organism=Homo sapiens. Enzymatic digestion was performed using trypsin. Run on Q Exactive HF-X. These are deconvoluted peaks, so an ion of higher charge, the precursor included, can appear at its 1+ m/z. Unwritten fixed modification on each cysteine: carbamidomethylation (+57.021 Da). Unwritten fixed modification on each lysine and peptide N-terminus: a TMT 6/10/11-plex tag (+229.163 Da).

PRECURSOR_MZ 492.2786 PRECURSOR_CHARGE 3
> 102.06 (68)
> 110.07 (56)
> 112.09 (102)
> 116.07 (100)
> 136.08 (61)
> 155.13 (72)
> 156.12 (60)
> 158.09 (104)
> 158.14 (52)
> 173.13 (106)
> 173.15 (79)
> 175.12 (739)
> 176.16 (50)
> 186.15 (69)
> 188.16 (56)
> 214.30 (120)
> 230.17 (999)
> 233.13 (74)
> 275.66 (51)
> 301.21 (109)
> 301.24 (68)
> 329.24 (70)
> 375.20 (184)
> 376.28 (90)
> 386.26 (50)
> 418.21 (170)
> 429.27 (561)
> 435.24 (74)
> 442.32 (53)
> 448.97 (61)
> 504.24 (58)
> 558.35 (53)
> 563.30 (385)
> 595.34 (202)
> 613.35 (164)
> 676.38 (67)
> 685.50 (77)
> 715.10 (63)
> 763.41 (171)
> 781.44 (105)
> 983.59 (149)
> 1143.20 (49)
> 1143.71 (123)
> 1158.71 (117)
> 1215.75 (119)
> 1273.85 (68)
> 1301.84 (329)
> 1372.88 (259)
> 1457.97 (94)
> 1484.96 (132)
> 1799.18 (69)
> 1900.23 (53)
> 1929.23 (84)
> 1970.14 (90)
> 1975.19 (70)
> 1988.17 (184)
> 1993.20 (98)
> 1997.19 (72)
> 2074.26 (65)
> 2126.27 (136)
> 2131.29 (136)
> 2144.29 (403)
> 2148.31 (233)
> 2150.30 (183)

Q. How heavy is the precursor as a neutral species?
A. M = (m/z − 1.00728) × 3 = 1473.814 Da.

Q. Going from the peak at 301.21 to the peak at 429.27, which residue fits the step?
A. Here the gap is 128.06, a match for glutamine (Q) with its residue mass of 128.06.

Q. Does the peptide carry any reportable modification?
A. None.

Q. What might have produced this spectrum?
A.
1. AQPSVSLGAPYR, 0.99

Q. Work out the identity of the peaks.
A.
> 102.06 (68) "n/a"
> 110.07 (56) "n/a"
> 112.09 (102) "immonium R-17"
> 116.07 (100) "n/a"
> 136.08 (61) "immonium Y"
> 155.13 (72) "n/a"
> 156.12 (60) "n/a"
> 158.09 (104) "y1-17"
> 158.14 (52) "n/a"
> 173.13 (106) "n/a"
> 173.15 (79) "n/a"
> 175.12 (739) "y1"
> 176.16 (50) "n/a"
> 186.15 (69) "n/a"
> 188.16 (56) "n/a"
> 214.30 (120) "n/a"
> 230.17 (999) "cleaved tag"
> 233.13 (74) "n/a"
> 275.66 (51) "n/a"
> 301.21 (109) "b1"
> 301.24 (68) "n/a"
> 329.24 (70) "n/a"
> 375.20 (184) "n/a"
> 376.28 (90) "n/a"
> 386.26 (50) "n/a"
> 418.21 (170) "y3-17"
> 429.27 (561) "b2"
> 435.24 (74) "y3"
> 442.32 (53) "n/a"
> 448.97 (61) "n/a"
> 504.24 (58) "n/a"
> 558.35 (53) "n/a"
> 563.30 (385) "y5"
> 595.34 (202) "b4-18"
> 613.35 (164) "b4"
> 676.38 (67) "y6"
> 685.50 (77) "n/a"
> 715.10 (63) "n/a"
> 763.41 (171) "y7"
> 781.44 (105) "b6-18"
> 983.59 (149) "n/a"
> 1143.20 (49) "n/a"
> 1143.71 (123) "n/a"
> 1158.71 (117) "n/a"
> 1215.75 (119) "n/a"
> 1273.85 (68) "n/a"
> 1301.84 (329) "n/a"
> 1372.88 (259) "n/a"
> 1457.97 (94) "n/a"
> 1484.96 (132) "n/a"
> 1799.18 (69) "n/a"
> 1900.23 (53) "n/a"
> 1929.23 (84) "n/a"
> 1970.14 (90) "n/a"
> 1975.19 (70) "n/a"
> 1988.17 (184) "n/a"
> 1993.20 (98) "n/a"
> 1997.19 (72) "n/a"
> 2074.26 (65) "n/a"
> 2126.27 (136) "n/a"
> 2131.29 (136) "n/a"
> 2144.29 (403) "n/a"
> 2148.31 (233) "n/a"
> 2150.30 (183) "n/a"

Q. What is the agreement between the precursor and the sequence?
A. Theory gives m/z 492.2787; the error is then -0.2 ppm.

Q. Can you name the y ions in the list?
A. y1, y3, y5, y6 and y7.

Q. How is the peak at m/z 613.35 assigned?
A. The peak at m/z 613.35 is the ion b4, which here means the first 4 residues (AQPS), charge 1+.

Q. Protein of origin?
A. RNA-binding protein 14 (RBM14, Q96PK6), residues 275 to 286.